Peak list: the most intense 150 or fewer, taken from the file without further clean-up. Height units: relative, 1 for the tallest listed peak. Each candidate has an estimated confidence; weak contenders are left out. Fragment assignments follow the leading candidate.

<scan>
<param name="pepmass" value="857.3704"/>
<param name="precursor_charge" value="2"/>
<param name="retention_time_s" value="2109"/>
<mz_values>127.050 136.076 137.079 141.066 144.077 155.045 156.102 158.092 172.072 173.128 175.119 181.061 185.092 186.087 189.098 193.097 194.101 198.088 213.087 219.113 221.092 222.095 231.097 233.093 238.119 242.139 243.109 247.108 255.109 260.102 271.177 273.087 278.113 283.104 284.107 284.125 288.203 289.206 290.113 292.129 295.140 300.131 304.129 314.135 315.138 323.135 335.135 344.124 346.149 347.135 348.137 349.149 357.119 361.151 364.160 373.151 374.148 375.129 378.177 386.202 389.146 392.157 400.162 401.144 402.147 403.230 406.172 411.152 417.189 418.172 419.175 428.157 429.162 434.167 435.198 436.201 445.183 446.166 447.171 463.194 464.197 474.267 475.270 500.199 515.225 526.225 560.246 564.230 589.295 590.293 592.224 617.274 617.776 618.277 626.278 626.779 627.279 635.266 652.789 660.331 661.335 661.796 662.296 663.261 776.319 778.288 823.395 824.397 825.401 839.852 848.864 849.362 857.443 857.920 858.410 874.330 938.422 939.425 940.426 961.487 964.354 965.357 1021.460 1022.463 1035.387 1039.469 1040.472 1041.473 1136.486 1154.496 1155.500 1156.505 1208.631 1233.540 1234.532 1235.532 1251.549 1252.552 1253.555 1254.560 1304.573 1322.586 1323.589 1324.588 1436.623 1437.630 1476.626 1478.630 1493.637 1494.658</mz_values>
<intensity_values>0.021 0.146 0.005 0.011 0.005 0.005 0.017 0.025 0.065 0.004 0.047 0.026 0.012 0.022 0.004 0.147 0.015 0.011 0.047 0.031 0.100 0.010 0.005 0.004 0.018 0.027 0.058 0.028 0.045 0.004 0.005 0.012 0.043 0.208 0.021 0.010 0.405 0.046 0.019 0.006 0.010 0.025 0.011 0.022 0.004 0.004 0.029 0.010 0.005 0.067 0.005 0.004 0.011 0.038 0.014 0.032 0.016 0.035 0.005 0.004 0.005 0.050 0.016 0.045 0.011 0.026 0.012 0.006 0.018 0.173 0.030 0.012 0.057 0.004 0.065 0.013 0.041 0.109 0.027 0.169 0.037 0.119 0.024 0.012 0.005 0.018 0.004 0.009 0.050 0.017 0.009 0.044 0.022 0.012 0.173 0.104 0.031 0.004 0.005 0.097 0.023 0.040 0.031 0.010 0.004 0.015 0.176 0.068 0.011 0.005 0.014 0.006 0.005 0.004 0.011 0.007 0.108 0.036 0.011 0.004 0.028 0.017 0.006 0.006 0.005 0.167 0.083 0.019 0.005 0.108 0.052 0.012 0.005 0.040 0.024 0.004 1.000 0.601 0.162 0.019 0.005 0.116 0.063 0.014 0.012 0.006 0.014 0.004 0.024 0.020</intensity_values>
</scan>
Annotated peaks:
175.119 → y1+ +R
288.203 → y2+ +L
403.230 → y3+ +D
474.267 → y4+ +A
589.295 → y5+ +D
660.331 → y6+ +A
823.395 → y7+ +Y
938.422 → y8+ +D
1039.469 → y9+ +T
1154.496 → y10+ +D
1251.549 → y11+ +P
626.278 → y11++
1322.586 → y12+ +A
661.796 → y12++
1436.623 → y13+ +N
1493.637 → y14+ +G
221.092 → b2+ +GY
278.113 → b3+ +G
392.157 → b4+ +N
463.194 → b5+ +A
560.246 → b6+ +P
776.319 → b8+ +DT
158.092 → y1-NH3+
271.177 → y2-NH3+
386.202 → y3-NH3+
1021.460 → y9-H2O+
1136.486 → y10-H2O+
1233.540 → y11-H2O+
617.274 → y11-H2O++
1304.573 → y12-H2O+
652.789 → y12-H2O++
1476.626 → y14-NH3+
260.102 → b3-H2O+
374.148 → b4-H2O+
375.129 → b4-NH3+
445.183 → b5-H2O+
446.166 → b5-NH3+
193.097 → a2+
364.160 → a4+
435.198 → a5+
848.864 → p-NH3++
144.077 → GN-CO internal
172.072 → GN internal
185.092 → PD-CO internal
186.087 → NA internal
213.087 → PD internal
243.109 → GNA internal
284.125 → APD internal
314.135 → PDT internal
335.135 → YGN internal
406.172 → YGNA internal
429.162 → PDTD internal
592.224 → PDTDY internal
663.261 → PDTDYA internal
136.076 → Imm-Y
137.079 → Imm-Y M+1
194.101 → a2+ M+1
222.095 → b2+ M+1
289.206 → y2+ M+1
315.138 → PDT internal M+1
436.201 → a5+ M+1
447.171 → b5-NH3+ M+1
464.197 → b5+ M+1
475.270 → y4+ M+1
590.293 → y5+ M+1
617.776 → y11-H2O++ M+1
618.277 → y11-H2O++ M+2
626.779 → y11++ M+1
627.279 → y11++ M+2
661.335 → y6+ M+1
662.296 → y12++ M+1
824.397 → y7+ M+1
825.401 → y7+ M+2
849.362 → p-NH3++ M+1
939.425 → y8+ M+1
940.426 → y8+ M+2
1022.463 → y9-H2O+ M+1
1040.472 → y9+ M+1
1041.473 → y9+ M+2
1155.500 → y10+ M+1
1156.505 → y10+ M+2
1234.532 → y11-H2O+ M+1
1235.532 → y11-H2O+ M+2
1252.552 → y11+ M+1
1253.555 → y11+ M+2
1254.560 → y11+ M+3
1323.589 → y12+ M+1
1324.588 → y12+ M+2
1437.630 → y13+ M+1
What it could be:
1. GYGNAPDTDYADADLR - 99%
Elemental formula: C72H104N20O29
Precursor error: -0.9 ppm
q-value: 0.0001
Protein: L-glutamate gamma-semialdehyde dehydrogenase (putA, P74275)
Protein positions: 468-483
Organism: Synechocystis sp.
Measured neutral mass: 1712.726 Da
Residues the ladder does not order: G1-Y2

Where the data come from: Organism(s): Synechocystis sp. PCC 6803 substr. GT-I. Sample details: strain: PCC 6803 substrain GT-I; material: cells; medium: BG-11; setting: turbidostat photobioreactor, artificial day-night light regime, 7% CO2. Proteolysis: trypsin. These are HCD spectra acquired on Q Exactive HF.